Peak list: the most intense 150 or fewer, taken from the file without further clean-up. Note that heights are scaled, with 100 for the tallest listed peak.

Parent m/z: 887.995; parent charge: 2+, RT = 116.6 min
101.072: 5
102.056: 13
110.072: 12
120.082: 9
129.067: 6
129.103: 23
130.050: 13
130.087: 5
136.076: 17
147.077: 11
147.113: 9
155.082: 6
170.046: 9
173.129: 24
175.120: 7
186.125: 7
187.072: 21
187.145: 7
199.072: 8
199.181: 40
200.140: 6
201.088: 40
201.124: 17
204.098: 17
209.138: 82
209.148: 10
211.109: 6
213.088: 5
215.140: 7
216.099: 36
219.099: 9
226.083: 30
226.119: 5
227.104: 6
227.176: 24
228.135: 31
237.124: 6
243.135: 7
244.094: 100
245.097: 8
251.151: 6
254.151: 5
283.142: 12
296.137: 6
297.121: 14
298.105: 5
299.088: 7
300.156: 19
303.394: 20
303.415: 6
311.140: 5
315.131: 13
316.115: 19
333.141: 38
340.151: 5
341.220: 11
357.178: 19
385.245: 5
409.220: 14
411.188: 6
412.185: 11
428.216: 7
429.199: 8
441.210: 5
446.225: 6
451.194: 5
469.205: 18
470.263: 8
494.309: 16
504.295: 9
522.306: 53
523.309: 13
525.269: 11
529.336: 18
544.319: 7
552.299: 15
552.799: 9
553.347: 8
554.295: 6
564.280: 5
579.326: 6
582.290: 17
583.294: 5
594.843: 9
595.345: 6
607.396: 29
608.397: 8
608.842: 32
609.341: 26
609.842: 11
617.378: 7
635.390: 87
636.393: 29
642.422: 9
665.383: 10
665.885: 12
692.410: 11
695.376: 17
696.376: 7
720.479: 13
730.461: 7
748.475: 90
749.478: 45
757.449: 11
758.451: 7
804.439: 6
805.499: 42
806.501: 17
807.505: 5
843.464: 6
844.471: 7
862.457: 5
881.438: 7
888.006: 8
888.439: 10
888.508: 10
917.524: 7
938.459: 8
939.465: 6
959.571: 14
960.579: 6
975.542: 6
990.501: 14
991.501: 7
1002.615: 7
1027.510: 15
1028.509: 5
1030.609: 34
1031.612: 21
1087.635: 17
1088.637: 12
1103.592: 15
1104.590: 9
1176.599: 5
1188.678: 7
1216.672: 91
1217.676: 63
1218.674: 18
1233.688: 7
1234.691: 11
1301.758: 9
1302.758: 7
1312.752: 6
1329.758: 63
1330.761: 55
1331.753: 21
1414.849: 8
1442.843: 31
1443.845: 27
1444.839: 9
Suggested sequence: ILGTHIIGPGAGELINEA (secure)
Chemical formula: C79H131N21O25
Calculated mass: 1773.9625 Da
Explained intensity: 71%
Cleavages seen: 14 of 17
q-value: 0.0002
Protein: Dihydrolipoyl dehydrogenase (Dld, Q9VVL7)
Protein positions: 445-462
Organism: Drosophila melanogaster
Cleavage: one end was not made by the enzyme
Order not fixed by the main ion series: G3-T4, P9-G10
Identified fragments: y2 (219.10); y3 (333.14); y4 (446.23); y11 (1027.51); b2 (227.18); b4 (385.25); b5 (522.31); b6 (635.39); b7 (748.48); b8 (805.50); b10 (959.57); b11 (1030.61); b12 (1087.64); b12^2+ (544.32); b13 (1216.67); b13^2+ (608.84); b14 (1329.76); b14^2+ (665.38); b15 (1442.84); b17^2+ (843.46); y2-H2O (201.09); y3-H2O (315.13); y3-NH3 (316.12); y4-H2O (428.22); y4-NH3 (429.20); b5-H2O (504.30); b6-H2O (617.38); b7-H2O (730.46); a2 (199.18); a5 (494.31); a6 (607.40); a7 (720.48); a11 (1002.62); a13 (1188.68); a14 (1301.76); a15 (1414.85); internal GA-CO (101.07); internal GA (129.07); internal GP (155.08); internal GE (187.07); internal IN-CO (200.14); internal EL-CO (215.14); internal NE-CO (216.10); internal NE-H2O (226.08); internal PGA (226.12); internal IN (228.14); internal EL (243.14); internal NE (244.09); internal HI (251.15); internal GPGA (283.14); internal GTH (296.14); internal GEL (300.16); internal LIN (341.22); internal INE (357.18); internal LGTH (409.22); internal PGAGE (412.19); internal ELIN (470.26); internal PGAGEL (525.27); imm(E) (102.06); imm(H) (110.07); internal NE isotope (245.10); b5 isotope (523.31); a6 isotope (608.40); b13^2+ isotope (609.34); b13^2+ 2nd isotope (609.84); b6 isotope (636.39); b14^2+ isotope (665.89); b7 isotope (749.48); b8 isotope (806.50); b8 2nd isotope (807.51); b10 isotope (960.58); y11 isotope (1028.51); b11 isotope (1031.61); b12 isotope (1088.64); b13 isotope (1217.68); b13 2nd isotope (1218.67); a14 isotope (1302.76); b14 isotope (1330.76); b14 2nd isotope (1331.75); b15 isotope (1443.85); b15 2nd isotope (1444.84)

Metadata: Sample source (organism): Drosophila melanogaster. The peptides result from digestion with trypsin. Method used for fragmentation: HCD.